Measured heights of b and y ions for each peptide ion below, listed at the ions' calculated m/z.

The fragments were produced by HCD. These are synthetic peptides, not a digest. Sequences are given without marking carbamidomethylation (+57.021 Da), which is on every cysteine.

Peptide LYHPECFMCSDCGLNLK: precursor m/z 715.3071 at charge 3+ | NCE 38
BEGIN PEAKS
mz 147.113 intens 390 y1+
mz 244.166 intens 120 y4++
mz 260.197 intens 240 y2+
mz 374.240 intens 460 y3+
mz 400.673 intens 60 b6++
mz 414.214 intens 999 b3+
mz 487.324 intens 120 y4+
mz 544.345 intens 330 y5+
mz 640.309 intens 180 b5+
mz 704.376 intens 430 y6+
mz 800.340 intens 490 b6+
mz 819.403 intens 240 y7+
mz 906.435 intens 490 y8+
mz 947.408 intens 410 b7+
mz 1066.466 intens 240 y9+
mz 1078.448 intens 140 b8+
END PEAKS

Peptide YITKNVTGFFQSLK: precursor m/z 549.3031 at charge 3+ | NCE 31
BEGIN PEAKS
mz 147.113 intens 190 y1+
mz 260.197 intens 100 y2+
mz 277.155 intens 480 b2+
mz 311.682 intens 100 y5++
mz 347.229 intens 330 y3+
mz 360.208 intens 30 b6++
mz 378.202 intens 50 b3+
mz 385.216 intens 110 y6++
mz 410.732 intens 70 b7++
mz 413.727 intens 20 y7++
mz 439.243 intens 20 b8++
mz 464.250 intens 40 y8++
mz 475.287 intens 300 y4+
mz 506.297 intens 40 b4+
mz 620.340 intens 180 b5+
mz 622.356 intens 779 y5+
mz 634.854 intens 160 y11++
mz 685.377 intens 629 y12++
mz 719.409 intens 180 b6+
mz 741.919 intens 140 y13++
mz 769.424 intens 220 y6+
mz 820.456 intens 30 b7+
mz 826.446 intens 999 y7+
mz 877.478 intens 80 b8+
mz 927.493 intens 450 y8+
mz 1024.546 intens 40 b9+
mz 1026.562 intens 130 y9+
mz 1140.605 intens 300 y10+
END PEAKS

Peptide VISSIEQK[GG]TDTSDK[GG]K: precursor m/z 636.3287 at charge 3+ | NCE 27
BEGIN PEAKS
mz 147.113 intens 20 y1+
mz 213.160 intens 240 b2+
mz 300.192 intens 20 b3+
mz 389.251 intens 130 y2+
mz 504.278 intens 20 y3+
mz 575.789 intens 30 y8++
mz 591.310 intens 60 y4+
mz 639.818 intens 60 y9++
mz 692.357 intens 70 y5+
mz 704.339 intens 90 y10++
mz 760.881 intens 80 y11++
mz 804.397 intens 110 y12++
mz 807.384 intens 70 y6+
mz 847.913 intens 999 y13++
mz 904.455 intens 90 y14++
mz 908.432 intens 140 y7+
mz 1150.570 intens 50 y8+
mz 1278.628 intens 20 y9+
mz 1407.671 intens 30 y10+
END PEAKS

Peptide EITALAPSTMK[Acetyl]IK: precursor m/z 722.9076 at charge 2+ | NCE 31
BEGIN PEAKS
mz 147.113 intens 20 y1+
mz 243.134 intens 110 b2+
mz 260.197 intens 10 y2+
mz 344.182 intens 70 b3+
mz 415.219 intens 170 b4+
mz 423.741 intens 80 y7++
mz 430.302 intens 80 y3+
mz 459.260 intens 10 y8++
mz 528.303 intens 50 b5+
mz 561.343 intens 40 y4+
mz 599.340 intens 20 b6+
mz 662.391 intens 30 y5+
mz 749.423 intens 50 y6+
mz 846.475 intens 999 y7+
mz 917.512 intens 539 y8+
mz 1030.597 intens 210 y9+
mz 1101.634 intens 100 y10+
mz 1202.681 intens 130 y11+
END PEAKS

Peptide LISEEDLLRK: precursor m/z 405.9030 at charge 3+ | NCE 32
BEGIN PEAKS
mz 147.113 intens 80 y1+
mz 227.175 intens 150 b2+
mz 265.195 intens 100 y4++
mz 303.214 intens 200 y2+
mz 314.207 intens 20 b3+
mz 322.708 intens 60 y5++
mz 387.229 intens 150 y6++
mz 416.298 intens 380 y3+
mz 443.250 intens 150 b4+
mz 451.751 intens 130 y7++
mz 495.267 intens 649 y8++
mz 529.382 intens 529 y4+
mz 551.809 intens 70 y9++
mz 644.409 intens 629 y5+
mz 773.452 intens 999 y6+
mz 902.494 intens 190 y7+
mz 989.526 intens 270 y8+
END PEAKS

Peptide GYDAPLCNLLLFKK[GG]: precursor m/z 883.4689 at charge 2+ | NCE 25
BEGIN PEAKS
mz 221.092 intens 90 b2+
mz 261.156 intens 260 y1+
mz 336.119 intens 649 b3+
mz 389.251 intens 360 y2+
mz 407.156 intens 260 b4+
mz 504.209 intens 50 b5+
mz 536.319 intens 420 y3+
mz 617.293 intens 60 b6+
mz 649.403 intens 330 y4+
mz 680.394 intens 999 y10++
mz 715.913 intens 370 y11++
mz 762.487 intens 190 y5+
mz 773.427 intens 100 y12++
mz 989.614 intens 140 y7+
mz 1004.451 intens 100 b9+
mz 1117.535 intens 70 b10+
mz 1149.645 intens 170 y8+
mz 1230.619 intens 120 b11+
mz 1262.729 intens 80 y9+
mz 1359.782 intens 739 y10+
mz 1377.687 intens 90 b12+
END PEAKS

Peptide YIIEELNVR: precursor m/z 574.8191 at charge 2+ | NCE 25
BEGIN PEAKS
mz 175.119 intens 20 y1+
mz 274.187 intens 10 y2+
mz 277.155 intens 480 b2+
mz 388.230 intens 50 y3+
mz 390.239 intens 50 b3+
mz 436.745 intens 140 y7++
mz 493.287 intens 20 y8++
mz 501.314 intens 90 y4+
mz 519.281 intens 20 b4+
mz 630.357 intens 190 y5+
mz 648.324 intens 10 b5+
mz 759.400 intens 410 y6+
mz 872.484 intens 999 y7+
mz 985.568 intens 40 y8+
END PEAKS

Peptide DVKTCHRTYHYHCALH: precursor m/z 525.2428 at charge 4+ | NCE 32
BEGIN PEAKS
mz 156.077 intens 999 y1+
mz 215.103 intens 70 b2+
mz 269.161 intens 90 y2+
mz 319.147 intens 230 y5++
mz 340.198 intens 60 y3+
mz 400.679 intens 130 y6++
mz 401.178 intens 40 y9+++
mz 433.540 intens 20 b10+++
mz 453.212 intens 20 y10+++
mz 469.208 intens 30 y7++
mz 498.898 intens 40 y11+++
mz 500.229 intens 190 y4+
mz 533.581 intens 50 b12+++
mz 552.242 intens 70 y12+++
mz 581.277 intens 60 b9++
mz 585.925 intens 719 y13+++
mz 586.924 intens 210 b13+++
mz 601.264 intens 60 y9++
mz 610.603 intens 140 b14+++
mz 628.623 intens 879 y14+++
mz 637.287 intens 180 y5+
mz 648.298 intens 50 b15+++
mz 649.807 intens 240 b10++
mz 679.315 intens 30 y10++
mz 731.338 intens 90 b11++
mz 747.844 intens 40 y11++
mz 799.868 intens 50 b12++
mz 800.351 intens 110 y6+
mz 827.859 intens 40 y12++
mz 878.383 intens 50 y13++
mz 915.402 intens 30 b14++
END PEAKS

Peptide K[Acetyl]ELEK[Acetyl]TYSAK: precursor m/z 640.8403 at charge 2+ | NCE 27
BEGIN PEAKS
mz 147.113 intens 60 y1+
mz 218.150 intens 70 y2+
mz 300.155 intens 589 b2+
mz 305.182 intens 150 y3+
mz 413.239 intens 220 b3+
mz 468.245 intens 110 y4+
mz 491.266 intens 50 y8++
mz 542.282 intens 90 b4+
mz 569.293 intens 190 y5+
mz 712.388 intens 50 b5+
mz 739.398 intens 260 y6+
mz 813.435 intens 30 b6+
mz 868.441 intens 390 y7+
mz 976.499 intens 20 b7+
mz 981.525 intens 999 y8+
mz 1063.531 intens 10 b8+
mz 1110.568 intens 220 y9+
END PEAKS

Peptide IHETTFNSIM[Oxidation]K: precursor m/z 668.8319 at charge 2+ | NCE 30
BEGIN PEAKS
mz 147.113 intens 80 y1+
mz 251.150 intens 999 b2+
mz 294.148 intens 330 y2+
mz 380.193 intens 370 b3+
mz 407.232 intens 50 y3+
mz 465.719 intens 20 b8++
mz 481.241 intens 60 b4+
mz 494.264 intens 80 y4+
mz 582.288 intens 30 b5+
mz 608.307 intens 70 y5+
mz 612.290 intens 909 y10++
mz 729.357 intens 40 b6+
mz 755.376 intens 70 y6+
mz 843.400 intens 40 b7+
mz 856.423 intens 100 y7+
mz 930.432 intens 90 b8+
mz 957.471 intens 290 y8+
mz 1043.516 intens 30 b9+
mz 1086.514 intens 579 y9+
mz 1223.573 intens 20 y10+
END PEAKS

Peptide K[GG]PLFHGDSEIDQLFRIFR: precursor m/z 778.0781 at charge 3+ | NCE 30
BEGIN PEAKS
mz 175.119 intens 140 y1+
mz 296.190 intens 40 y4++
mz 340.198 intens 180 b2+
mz 435.271 intens 70 y3+
mz 453.282 intens 320 b3+
mz 490.295 intens 579 y7++
mz 600.350 intens 300 b4+
mz 604.351 intens 110 y9++
mz 712.388 intens 320 y11++
mz 737.409 intens 140 b5+
mz 741.355 intens 50 b12++
mz 769.902 intens 120 y12++
mz 798.412 intens 749 y13++
mz 866.942 intens 999 y14++
mz 909.458 intens 60 b7+
mz 940.476 intens 849 y15++
mz 979.584 intens 80 y7+
mz 997.018 intens 589 y16++
mz 1045.545 intens 649 y17++
mz 1079.558 intens 80 b17++
mz 1125.532 intens 50 b9+
mz 1353.643 intens 90 b11+
END PEAKS

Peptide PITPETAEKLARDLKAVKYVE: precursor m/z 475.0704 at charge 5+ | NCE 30
BEGIN PEAKS
mz 148.060 intens 999 y1+
mz 211.144 intens 629 b2+
mz 247.129 intens 220 y2+
mz 269.647 intens 50 y4++
mz 312.192 intens 859 b3+
mz 354.700 intens 30 y6++
mz 409.245 intens 130 b4+
mz 418.747 intens 170 y7++
mz 474.924 intens 270 b13+++
mz 475.289 intens 839 y8++
mz 511.643 intens 120 y13+++
mz 532.803 intens 60 y9++
mz 538.287 intens 679 y4+
mz 554.658 intens 170 y14+++
mz 555.317 intens 170 b15+++
mz 578.337 intens 430 y15+++
mz 578.996 intens 250 b16+++
mz 612.019 intens 599 y16+++
mz 637.356 intens 130 y5+
mz 646.372 intens 130 y11++
mz 654.718 intens 50 b18+++
mz 655.033 intens 120 y17+++
mz 687.384 intens 430 y18+++
mz 702.914 intens 170 y12++
mz 708.393 intens 390 y6+
mz 766.962 intens 110 y13++
mz 831.483 intens 90 y14++
mz 832.473 intens 60 b15++
mz 836.488 intens 60 y7+
mz 917.525 intens 40 y16++
mz 949.572 intens 60 y8+
END PEAKS